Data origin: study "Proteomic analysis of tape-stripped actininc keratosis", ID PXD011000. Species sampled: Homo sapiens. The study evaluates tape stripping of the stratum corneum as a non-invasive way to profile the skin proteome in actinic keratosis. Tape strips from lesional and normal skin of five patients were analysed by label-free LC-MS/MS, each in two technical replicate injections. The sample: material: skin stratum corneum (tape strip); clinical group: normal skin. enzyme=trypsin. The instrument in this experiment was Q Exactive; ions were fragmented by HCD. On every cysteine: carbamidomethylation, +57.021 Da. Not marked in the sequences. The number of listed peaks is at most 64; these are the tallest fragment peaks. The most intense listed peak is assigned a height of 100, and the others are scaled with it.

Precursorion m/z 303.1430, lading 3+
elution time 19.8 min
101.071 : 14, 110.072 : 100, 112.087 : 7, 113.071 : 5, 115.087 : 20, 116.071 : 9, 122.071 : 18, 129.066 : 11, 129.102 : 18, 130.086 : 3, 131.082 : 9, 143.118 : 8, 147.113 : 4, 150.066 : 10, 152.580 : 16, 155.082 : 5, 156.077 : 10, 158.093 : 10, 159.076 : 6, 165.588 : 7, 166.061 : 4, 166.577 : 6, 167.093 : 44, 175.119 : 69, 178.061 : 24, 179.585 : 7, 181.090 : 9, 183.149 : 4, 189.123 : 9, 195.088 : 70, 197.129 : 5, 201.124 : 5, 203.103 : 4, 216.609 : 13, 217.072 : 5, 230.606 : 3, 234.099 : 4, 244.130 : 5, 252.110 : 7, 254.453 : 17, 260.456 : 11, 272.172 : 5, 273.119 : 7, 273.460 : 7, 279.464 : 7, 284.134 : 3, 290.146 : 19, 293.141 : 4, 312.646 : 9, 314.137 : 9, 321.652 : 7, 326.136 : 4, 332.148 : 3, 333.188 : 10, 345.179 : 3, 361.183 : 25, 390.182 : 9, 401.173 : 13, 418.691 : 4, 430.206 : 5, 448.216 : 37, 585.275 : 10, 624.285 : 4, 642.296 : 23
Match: AGHGHSADR
How sure: high, 99%
Competing matches: none in contention
Calculated mass: 906.4056 Da; Error: +1.7 ppm; Bond coverage: 8 of 8; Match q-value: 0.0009; Protein match: Filaggrin (FLG, P20930); Position in protein: 3262-3270; Species: Homo sapiens; Neutral mass: 906.407 Da; Order not fixed by the main ion series: none
Peak annotations:
m/z 110.072: immonium H
m/z 195.088: internal-GH
m/z 175.119: y1+
m/z 167.093: internal-GH-CO
m/z 448.216: y4+
m/z 361.183: y3+
m/z 642.296: y6+
m/z 290.146: y2+
m/z 101.071: a2+
m/z 260.456: y7+++
m/z 129.066: b2+
m/z 585.275: y5+
m/z 158.093: y1-NH3+
m/z 131.082: internal-SA-CO
m/z 312.646: y6-H2O++
m/z 390.182: y7++
m/z 252.110: internal-GHG
m/z 279.464: y8+++
m/z 273.119: y2-NH3+
m/z 321.652: y6++
m/z 112.087: immonium R-NH3
m/z 159.076: internal-SA
m/z 430.206: y4-H2O+
m/z 293.141: y5++
m/z 418.691: y8++
m/z 624.285: y6-H2O+
m/z 332.148: internal-HGH
m/z 284.134: y5-H2O++
m/z 230.606: b5++